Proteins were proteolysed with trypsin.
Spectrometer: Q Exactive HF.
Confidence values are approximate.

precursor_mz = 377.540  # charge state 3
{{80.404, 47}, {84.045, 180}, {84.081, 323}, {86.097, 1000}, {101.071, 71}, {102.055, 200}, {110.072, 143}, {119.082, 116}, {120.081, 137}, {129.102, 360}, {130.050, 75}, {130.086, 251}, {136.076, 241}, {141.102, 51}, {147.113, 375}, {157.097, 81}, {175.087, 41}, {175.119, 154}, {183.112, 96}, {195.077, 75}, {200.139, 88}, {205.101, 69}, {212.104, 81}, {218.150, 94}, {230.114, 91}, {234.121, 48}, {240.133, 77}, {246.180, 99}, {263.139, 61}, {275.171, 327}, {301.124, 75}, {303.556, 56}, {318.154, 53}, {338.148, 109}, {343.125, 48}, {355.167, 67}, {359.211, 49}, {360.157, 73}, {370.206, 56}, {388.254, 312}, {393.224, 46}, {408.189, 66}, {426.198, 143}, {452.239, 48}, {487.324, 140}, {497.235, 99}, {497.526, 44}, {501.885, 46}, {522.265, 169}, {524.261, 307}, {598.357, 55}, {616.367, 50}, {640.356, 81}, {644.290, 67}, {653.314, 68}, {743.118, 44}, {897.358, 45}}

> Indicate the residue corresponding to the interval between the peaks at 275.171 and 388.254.
A difference of 113.083 is observed; it matches leucine or isoleucine (L/I), residue mass 113.084.

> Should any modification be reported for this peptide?
No, nothing to report.

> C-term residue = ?
Residue: lysine (K).

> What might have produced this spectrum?
EKDAAEVLGAK - secure

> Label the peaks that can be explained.
- L/I immonium, 86.097
- y1, 147.113
- y1-18, 129.102
- y3, 275.171
- K-17 immonium, 84.081
- y4, 388.254
- y1-17, 130.086
- a1, 102.055
- E-18 immonium, 84.045
- b4-18, 426.198
- y5, 487.324
- b5-18, 497.235
- y2, 218.150
- y2-18, 200.139
- b2-18, 240.133
- b6, 644.290
- y6-18, 598.357
- y6, 616.367

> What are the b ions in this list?
b6.

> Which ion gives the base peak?
The m/z 86.097 peak is L/I immonium, meaning the immonium ion of leucine or isoleucine.

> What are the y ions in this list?
y1, y2, y3, y4, y5 and y6.